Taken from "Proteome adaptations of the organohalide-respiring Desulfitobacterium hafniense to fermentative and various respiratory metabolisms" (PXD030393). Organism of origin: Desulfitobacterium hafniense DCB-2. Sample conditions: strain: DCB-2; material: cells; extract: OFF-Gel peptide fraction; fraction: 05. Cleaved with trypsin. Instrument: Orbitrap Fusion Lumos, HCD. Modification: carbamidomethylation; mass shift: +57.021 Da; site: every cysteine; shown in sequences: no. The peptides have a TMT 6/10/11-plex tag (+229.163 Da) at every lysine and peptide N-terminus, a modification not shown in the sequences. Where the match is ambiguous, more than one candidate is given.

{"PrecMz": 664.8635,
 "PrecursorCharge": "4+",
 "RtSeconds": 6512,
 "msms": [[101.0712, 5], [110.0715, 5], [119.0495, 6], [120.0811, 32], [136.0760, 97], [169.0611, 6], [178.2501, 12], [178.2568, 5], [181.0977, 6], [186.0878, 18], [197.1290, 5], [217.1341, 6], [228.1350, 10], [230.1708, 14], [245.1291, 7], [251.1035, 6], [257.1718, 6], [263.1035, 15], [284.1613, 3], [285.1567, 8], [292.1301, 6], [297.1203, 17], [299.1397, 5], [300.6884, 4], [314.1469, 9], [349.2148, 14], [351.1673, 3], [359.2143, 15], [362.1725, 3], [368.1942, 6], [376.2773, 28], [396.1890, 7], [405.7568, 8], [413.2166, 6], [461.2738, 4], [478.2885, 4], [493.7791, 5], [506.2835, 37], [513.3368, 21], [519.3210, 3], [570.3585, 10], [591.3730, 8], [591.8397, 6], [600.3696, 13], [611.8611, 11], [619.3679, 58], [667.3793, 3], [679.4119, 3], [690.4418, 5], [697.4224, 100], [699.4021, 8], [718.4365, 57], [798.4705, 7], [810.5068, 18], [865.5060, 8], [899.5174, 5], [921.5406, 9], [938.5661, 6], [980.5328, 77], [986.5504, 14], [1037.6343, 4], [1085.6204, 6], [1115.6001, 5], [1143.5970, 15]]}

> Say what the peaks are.
ion	m/z
immonium Q	101.07
immonium H	110.07
immonium F	120.08
immonium Y	136.08
QG internal	186.09
QV internal	228.14
cleaved tag	230.17
y2^2	257.17
FD internal	263.10
GQV internal	285.16
YQ internal	292.13
y3^2	300.69
QGQ internal	314.15
y4^2	349.21
b1	359.21
VFD internal	362.17
y1	376.28
y5^2	405.76
QGQV internal	413.22
y6-NH3^2	461.27
a2	478.29
b2	506.28
y2	513.34
y7^2	519.32
a3	591.37
y3	600.37
y9^2	611.86
b3	619.37
y10-NH3^2	667.38
y4-H2O	679.41
a4	690.44
y4	697.42
b4	718.44
y5	810.51
b5	865.51
y6-NH3	921.54
y6	938.57
b6	980.53
y7	1037.63
a7	1115.60
b7	1143.60

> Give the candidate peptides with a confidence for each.
  EFLVFDYYQGQVQLPSHK (very high)